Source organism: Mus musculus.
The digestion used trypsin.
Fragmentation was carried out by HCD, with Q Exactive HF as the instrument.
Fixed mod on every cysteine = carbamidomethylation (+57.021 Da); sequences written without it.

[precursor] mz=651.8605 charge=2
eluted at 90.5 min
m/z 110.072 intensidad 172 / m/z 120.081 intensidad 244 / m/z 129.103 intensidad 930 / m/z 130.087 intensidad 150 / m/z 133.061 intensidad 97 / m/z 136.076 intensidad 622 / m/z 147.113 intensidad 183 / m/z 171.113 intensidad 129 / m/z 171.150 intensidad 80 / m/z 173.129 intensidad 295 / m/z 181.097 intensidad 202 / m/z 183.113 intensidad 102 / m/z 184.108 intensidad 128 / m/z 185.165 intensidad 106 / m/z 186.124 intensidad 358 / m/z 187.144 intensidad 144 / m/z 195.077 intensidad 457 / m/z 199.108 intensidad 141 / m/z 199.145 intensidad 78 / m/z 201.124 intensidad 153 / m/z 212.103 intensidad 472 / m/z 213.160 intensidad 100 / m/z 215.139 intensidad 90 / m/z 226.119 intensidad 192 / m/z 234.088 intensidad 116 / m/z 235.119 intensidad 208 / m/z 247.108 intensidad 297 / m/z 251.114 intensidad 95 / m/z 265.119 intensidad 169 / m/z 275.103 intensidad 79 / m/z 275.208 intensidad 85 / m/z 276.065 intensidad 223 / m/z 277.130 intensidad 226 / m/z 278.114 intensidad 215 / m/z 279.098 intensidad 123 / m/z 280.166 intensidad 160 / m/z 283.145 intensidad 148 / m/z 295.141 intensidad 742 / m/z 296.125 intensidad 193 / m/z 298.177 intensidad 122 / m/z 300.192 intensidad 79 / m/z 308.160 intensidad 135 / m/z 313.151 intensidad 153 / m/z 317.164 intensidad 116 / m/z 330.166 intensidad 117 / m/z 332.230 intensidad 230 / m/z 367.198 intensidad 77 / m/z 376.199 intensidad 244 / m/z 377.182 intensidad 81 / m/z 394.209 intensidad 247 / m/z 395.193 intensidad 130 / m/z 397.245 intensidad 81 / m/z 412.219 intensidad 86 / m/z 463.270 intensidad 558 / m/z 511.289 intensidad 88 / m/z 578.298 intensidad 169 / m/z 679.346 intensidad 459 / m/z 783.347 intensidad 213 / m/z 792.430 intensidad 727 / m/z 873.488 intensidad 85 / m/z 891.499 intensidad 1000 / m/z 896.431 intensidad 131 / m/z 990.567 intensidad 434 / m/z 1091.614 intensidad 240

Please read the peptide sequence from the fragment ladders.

Precursor m/z = 651.8605, charge = 2+, neutral mass = 1301.706 Da.

The y series is read from the C-terminus and starts from water plus a proton (19.018):
y1 147.113: +128.095 = K
y2 275.208: +128.095 = K
y3 332.230: +57.022 = G
y4 463.270: +131.040 = M
y5 578.298: +115.028 = D
y6 679.346: +101.048 = T
y7 792.430: +113.084 = L/I
y8 891.499: +99.069 = V
y9 990.567: +99.068 = V
y10 1091.614: +101.047 = T
What is left from the last y ion to MH+: 211.10 = perhaps N + P (order unknown)

b ions read from the N-terminal end; the starting point is a proton (1.007):
b2 212.103: +211.096 = perhaps N + P (order unknown)
b3 313.151: +101.048 = T
b4 412.219: +99.068 = V
b5 511.289: +99.070 = V

Partial sequence: <211.096>TVVLTDMGKK. Leu and Ile weigh the same, so both are written L.

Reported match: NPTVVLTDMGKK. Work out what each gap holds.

NP accounts for the 211.096 gap (calc. 211.096).
Total: 1301.701 Da calculated, 1301.706 Da from the precursor.

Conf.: confident
Ions assigned:
  129.103 y1-H2O
  130.087 y1-NH3
  147.113 y1
  171.113 internal-PT-CO
  171.150 internal-VV-CO
  173.129 internal-TV-CO
  181.097 internal-PT-H2O
  183.113 internal-TV-H2O
  184.108 a2
  185.165 internal-VL-CO
  186.124 internal-GK
  187.144 internal-LT-CO
  195.077 b2-NH3
  199.108 internal-PT
  199.145 internal-VV
  201.124 internal-TV
  212.103 b2
  213.160 internal-VL
  215.139 internal-LT
  275.208 y2
  280.166 internal-PTV-H2O
  295.141 b3-H2O
  296.125 b3-NH3
  298.177 internal-PTV
  300.192 internal-TVV
  313.151 b3
  317.164 internal-MGK
  330.166 internal-LTD
  332.230 y3
  394.209 b4-H2O
  395.193 b4-NH3
  397.245 internal-PTVV
  412.219 b4
  463.270 y4
  511.289 b5
  578.298 y5
  679.346 y6
  792.430 y7
  873.488 y8-H2O
  891.499 y8
  990.567 y9
  1091.614 y10